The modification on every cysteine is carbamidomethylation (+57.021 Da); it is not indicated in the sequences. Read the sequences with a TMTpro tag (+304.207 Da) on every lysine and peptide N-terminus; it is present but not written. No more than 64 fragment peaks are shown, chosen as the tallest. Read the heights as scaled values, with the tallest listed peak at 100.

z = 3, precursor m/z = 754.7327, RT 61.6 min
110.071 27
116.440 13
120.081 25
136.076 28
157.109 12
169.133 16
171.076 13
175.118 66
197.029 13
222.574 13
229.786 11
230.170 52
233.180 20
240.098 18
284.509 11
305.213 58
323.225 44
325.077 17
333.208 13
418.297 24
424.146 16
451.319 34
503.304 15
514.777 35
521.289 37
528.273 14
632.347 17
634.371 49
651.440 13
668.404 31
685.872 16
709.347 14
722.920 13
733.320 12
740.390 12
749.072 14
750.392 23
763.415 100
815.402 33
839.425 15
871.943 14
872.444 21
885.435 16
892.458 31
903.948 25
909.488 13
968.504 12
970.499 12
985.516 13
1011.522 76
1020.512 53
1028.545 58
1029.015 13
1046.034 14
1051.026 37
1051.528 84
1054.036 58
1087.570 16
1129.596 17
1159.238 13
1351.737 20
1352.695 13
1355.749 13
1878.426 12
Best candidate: SELEEQLTPVAEETRAR
Confidence: near certain
Modified residues: only the fixed ones
Intensity explained: 42%
Backbone bonds with an ion: 10 of 16
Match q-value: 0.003
Taxon: Homo sapiens
Observed mass: 2261.176 Da
Order not shown by the fragments: S1-E2, P9-E12, T14-A16
Fragment matches: 157.109 [y1-H2O], 175.118 [y1], 305.213 [cleaved tag], 503.304 [y4], 514.777 [y9++], 521.289 [b2], 632.347 [y5], 634.371 [b3], 685.872 [y12++], 750.392 [y13++], 763.415 [b4], 815.402 [y7-NH3], 892.458 [b5], 1011.522 [y9-NH3], 1020.512 [b6], 1028.545 [y9], 1129.596 [y10]

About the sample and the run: The origin of the sample is Homo sapiens. Digestion protease: trypsin. Note that the data were acquired on Orbitrap Exploris 480 with HCD fragmentation.